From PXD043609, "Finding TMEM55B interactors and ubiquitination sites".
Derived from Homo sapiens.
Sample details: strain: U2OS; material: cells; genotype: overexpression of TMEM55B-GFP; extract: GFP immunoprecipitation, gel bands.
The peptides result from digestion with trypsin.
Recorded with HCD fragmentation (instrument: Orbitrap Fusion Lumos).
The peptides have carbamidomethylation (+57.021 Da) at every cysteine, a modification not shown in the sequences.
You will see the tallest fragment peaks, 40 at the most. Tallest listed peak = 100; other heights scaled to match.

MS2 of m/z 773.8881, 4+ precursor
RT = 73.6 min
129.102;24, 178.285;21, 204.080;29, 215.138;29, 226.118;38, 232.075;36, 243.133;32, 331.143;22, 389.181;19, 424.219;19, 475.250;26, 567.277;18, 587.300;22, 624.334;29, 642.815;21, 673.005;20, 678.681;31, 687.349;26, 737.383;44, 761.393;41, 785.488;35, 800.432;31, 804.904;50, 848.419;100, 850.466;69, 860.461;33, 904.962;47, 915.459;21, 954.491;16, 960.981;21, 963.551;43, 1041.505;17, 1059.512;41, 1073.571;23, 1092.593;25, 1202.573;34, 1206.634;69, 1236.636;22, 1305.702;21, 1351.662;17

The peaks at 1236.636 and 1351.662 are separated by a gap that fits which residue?
The gap amounts to 115.026; the matching residue is aspartate (D) at residue mass 115.027.

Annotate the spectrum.
y1-H2O 129.102, a2 204.080, PQ internal 226.118, b2 232.075, b3 331.143, y3 424.219, y5 624.334, b12++ 642.815, y18+++ 678.681, b6 687.349, y6 761.393, b7 800.432, y14++ 804.904, y15++ 848.419, y7 860.461, y16++ 904.962, b8 915.459, y26+++ 954.491, b10-H2O 1041.505, b10 1059.512, y9 1073.571, y10 1236.636, y11 1351.662

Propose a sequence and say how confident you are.
CAVDKIIDSGPQLSGSLDYNVVHSLYNK
Conf.: 99%
Not ruled out: none close

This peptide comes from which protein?
Protein FAM91A1 (FAM91A1, Q658Y4), residues 191 to 218.

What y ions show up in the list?
y3, y5, y6, y7, y9, y10, y11, y14, y15, y16, y18 and y26.

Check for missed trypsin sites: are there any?
Missed sites: 1, after K5.